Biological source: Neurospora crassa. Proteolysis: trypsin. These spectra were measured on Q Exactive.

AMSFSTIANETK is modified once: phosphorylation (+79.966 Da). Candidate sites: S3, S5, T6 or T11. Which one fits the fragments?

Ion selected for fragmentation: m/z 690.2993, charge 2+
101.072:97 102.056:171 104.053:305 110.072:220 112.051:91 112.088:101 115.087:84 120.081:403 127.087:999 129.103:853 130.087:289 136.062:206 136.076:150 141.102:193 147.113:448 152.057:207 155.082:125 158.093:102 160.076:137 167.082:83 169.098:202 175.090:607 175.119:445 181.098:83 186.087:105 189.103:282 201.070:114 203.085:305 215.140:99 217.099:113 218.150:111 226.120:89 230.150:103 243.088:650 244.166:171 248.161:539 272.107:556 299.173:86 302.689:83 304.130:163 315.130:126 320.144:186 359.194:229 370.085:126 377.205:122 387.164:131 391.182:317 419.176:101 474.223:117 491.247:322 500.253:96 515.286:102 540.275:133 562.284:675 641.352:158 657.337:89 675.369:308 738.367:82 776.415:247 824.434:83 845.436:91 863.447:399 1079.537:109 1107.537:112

The modification is assigned to S3: AMS(+79.97)FSTIANETK. b3+ at 370.085 and y8+ at 863.447 can be matched with the modification on S3, but not with it on S5. b3+ at 370.085, y7+ at 776.415 and y8+ at 863.447 can be matched with the modification on S3, but not with it on T6. The evidence from y2+ at 248.161, y5+ at 562.284 and y8+ at 863.447 fits S3 and not T11.

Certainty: 99%
Ion assignments:
  102.056 imm E
  104.053 imm M
  120.081 imm F
  129.103 y1-H2O+
  130.087 y1-NH3+
  147.113 y1+
  158.093 AN-CO internal
  175.090 a2+
  186.087 AN internal
  203.085 b2+
  215.140 TI internal
  230.150 y2-H2O+
  248.161 y2+
  272.107 b3-H3PO4+
  299.173 IAN internal
  315.130 ANE internal
  359.194 y3-H2O+
  370.085 b3+
  377.205 y3+
  419.176 b4-H3PO4+
  474.223 y4-NH3+
  491.247 y4+
  540.275 y10-H3PO4++
  562.284 y5+
  675.369 y6+
  776.415 y7+
  845.436 y8-H2O+
  863.447 y8+
  1079.537 y10-H3PO4+